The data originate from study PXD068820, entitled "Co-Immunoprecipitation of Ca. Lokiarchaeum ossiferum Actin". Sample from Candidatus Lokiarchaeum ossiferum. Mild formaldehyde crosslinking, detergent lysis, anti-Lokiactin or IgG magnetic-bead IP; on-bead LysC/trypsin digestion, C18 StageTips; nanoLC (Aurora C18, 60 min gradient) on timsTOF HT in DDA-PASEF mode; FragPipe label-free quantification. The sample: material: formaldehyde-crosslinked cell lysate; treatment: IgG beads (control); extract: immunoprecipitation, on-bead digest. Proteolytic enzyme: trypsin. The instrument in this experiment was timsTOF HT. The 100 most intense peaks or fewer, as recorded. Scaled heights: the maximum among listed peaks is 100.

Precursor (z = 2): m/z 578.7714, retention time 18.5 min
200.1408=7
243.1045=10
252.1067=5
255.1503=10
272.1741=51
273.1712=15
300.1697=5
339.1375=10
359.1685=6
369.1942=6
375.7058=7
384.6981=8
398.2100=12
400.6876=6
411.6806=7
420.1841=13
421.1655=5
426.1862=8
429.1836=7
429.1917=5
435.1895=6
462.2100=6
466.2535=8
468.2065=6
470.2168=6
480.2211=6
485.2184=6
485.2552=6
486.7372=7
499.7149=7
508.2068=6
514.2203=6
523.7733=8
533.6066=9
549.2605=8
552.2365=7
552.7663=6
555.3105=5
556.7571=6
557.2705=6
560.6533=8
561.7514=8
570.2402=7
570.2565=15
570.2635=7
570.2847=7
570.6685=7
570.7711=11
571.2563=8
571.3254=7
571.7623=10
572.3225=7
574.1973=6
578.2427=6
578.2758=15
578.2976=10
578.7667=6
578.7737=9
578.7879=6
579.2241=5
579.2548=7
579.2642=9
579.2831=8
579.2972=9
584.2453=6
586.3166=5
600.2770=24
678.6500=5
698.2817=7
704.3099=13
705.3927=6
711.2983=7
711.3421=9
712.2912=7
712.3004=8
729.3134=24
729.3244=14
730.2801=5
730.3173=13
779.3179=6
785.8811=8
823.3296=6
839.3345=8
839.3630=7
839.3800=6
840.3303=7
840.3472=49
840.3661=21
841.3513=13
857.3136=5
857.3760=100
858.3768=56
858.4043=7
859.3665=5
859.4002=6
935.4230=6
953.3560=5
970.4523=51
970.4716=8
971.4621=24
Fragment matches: 398.2100 = y3 | 485.2552 = y4 | 600.2770 = y5 | 729.3134 = y6 | 857.3760 = y7 | 429.1917 = y7++ | 970.4523 = y8 | 300.1697 = b2 | 557.2705 = b4 | 711.2983 = y6-H2O | 712.2912 = y6-NH3 | 839.3630 = y7-H2O | 840.3472 = y7-NH3 | 420.1841 = y7-H2O++ | 272.1741 = a2 | 570.2565 = precursor-NH3++ | 578.7737 = precursor++ | 252.1067 = NH internal | 339.1375 = SNH internal | 730.3173 = y6 M+1 | 841.3513 = y7-NH3 M+1 | 858.3768 = y7 M+1 | 971.4621 = y8 M+1
Peptide candidates:
* WLQEDSNHK - firm
Modifications: none | Molecular formula: C50H73N15O17 | Monoisotopic mass: 1155.5309 Da | Precursor mass error: -2.3 ppm | Explained intensity: 47% | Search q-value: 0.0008 | From protein: PD(D/E)XK endonuclease domain-containing protein (NEF87_002783, A0ABY6HSL3) | Position in protein: 112-120 | Protein's organism: Candidatus Lokiarchaeum | Neutral mass: 1155.528 Da | Residues the ladder does not order: N7-K9